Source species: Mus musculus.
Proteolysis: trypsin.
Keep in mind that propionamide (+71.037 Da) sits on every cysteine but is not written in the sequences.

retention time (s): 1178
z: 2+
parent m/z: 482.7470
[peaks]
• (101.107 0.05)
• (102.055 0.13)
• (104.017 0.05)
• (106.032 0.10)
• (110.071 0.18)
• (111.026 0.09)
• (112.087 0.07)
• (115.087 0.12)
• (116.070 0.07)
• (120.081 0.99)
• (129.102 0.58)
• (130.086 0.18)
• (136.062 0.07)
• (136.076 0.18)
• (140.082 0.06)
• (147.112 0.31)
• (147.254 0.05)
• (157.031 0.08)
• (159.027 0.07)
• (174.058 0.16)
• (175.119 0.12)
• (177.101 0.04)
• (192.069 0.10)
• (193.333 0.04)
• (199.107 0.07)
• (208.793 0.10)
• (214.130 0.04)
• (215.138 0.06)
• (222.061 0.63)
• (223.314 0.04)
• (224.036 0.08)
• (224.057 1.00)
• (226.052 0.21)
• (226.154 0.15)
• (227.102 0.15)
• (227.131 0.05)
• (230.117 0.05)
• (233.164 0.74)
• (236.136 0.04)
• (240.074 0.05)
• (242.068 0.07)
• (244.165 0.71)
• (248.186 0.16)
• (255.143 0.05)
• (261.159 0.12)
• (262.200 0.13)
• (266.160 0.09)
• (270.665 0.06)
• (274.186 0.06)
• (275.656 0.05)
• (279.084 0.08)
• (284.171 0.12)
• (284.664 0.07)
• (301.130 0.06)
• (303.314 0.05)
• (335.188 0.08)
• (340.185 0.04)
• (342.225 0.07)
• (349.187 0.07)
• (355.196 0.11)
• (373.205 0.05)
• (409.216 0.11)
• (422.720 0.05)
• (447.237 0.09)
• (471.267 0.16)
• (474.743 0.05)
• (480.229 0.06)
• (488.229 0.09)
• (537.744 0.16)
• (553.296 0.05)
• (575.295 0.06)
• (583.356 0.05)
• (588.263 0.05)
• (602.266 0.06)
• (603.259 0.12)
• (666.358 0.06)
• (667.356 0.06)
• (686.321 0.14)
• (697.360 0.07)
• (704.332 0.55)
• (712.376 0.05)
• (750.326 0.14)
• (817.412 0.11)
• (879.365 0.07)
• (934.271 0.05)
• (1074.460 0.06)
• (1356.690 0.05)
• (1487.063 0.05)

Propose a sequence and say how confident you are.
FIEQYHK
Match confidence: 99%

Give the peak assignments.
120.081: F immonium | 233.164: a2 | 129.102: y1-H2O | 704.332: y5 | 147.112: y1 | 110.071: H immonium | 130.086: y1-NH3 | 136.076: Y immonium | 686.321: y5-H2O | 102.055: E immonium | 261.159: b2 | 284.171: y2 | 409.216: y6++ | 817.412: y6 | 266.160: y2-H2O | 447.237: y3 | 575.295: y4 | 101.107: K immonium
Probable co-eluting peptide: GRKEPEFDDEPK (3+, m/z 482.90): 214.130: b2 | 244.165: y2 | 342.225: b3 | 373.205: y3 | 471.267: b4 | 603.259: y5 | 697.360: b6 | 750.326: y6 | 879.365: y7